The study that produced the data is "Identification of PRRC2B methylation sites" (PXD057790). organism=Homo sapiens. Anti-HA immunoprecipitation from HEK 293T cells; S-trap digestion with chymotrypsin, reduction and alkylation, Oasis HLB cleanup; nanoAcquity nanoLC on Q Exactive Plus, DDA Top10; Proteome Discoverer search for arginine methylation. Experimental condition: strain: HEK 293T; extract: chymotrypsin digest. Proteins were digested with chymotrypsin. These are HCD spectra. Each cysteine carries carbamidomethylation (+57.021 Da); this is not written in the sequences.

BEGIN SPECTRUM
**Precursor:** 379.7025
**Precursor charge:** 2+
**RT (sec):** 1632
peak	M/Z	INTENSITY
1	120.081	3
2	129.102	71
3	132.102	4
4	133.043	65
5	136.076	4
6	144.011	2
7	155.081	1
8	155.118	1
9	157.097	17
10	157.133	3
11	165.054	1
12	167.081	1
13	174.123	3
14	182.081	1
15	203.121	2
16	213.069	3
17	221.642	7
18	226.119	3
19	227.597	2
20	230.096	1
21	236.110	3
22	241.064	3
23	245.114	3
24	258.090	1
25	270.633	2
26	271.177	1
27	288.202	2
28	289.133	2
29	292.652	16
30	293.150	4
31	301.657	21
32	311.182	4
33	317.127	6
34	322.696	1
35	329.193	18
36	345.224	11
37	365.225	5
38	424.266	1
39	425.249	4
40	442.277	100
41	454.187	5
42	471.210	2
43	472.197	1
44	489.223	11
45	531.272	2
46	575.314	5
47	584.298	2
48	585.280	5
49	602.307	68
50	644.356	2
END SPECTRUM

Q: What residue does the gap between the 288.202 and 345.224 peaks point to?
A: The match is glycine (G): gap 57.022, residue mass 57.021.

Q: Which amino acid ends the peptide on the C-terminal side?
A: Leucine or isoleucine (L/I)

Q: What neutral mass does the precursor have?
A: The value is 757.390 Da, the product of (m/z − 1.00728) and 2.

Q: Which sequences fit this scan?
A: GVCPGRL
Confidence: secure

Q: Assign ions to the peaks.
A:
- 129.102: a2+
- 132.102: y1+
- 133.043: immonium C(cam)
- 155.081: internal PG
- 157.097: b2+
- 221.642: y4++
- 230.096: internal CP-CO
- 258.090: internal CP
- 271.177: y2-NH3+
- 288.202: y2+
- 289.133: a3+
- 301.657: y5++
- 311.182: internal PGR
- 317.127: b3+
- 345.224: y3+
- 424.266: y4-H2O+
- 425.249: y4-NH3+
- 442.277: y4+
- 471.210: internal CPGR
- 585.280: y5-NH3+
- 602.307: y5+

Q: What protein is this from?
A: Large ribosomal subunit protein eL34 (RPL34, P49207), residues 47 to 53.

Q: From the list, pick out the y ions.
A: y1, y2, y3, y4 and y5.

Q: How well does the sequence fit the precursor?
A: That is an error of -0.1 ppm, since the calculated m/z is 379.7025.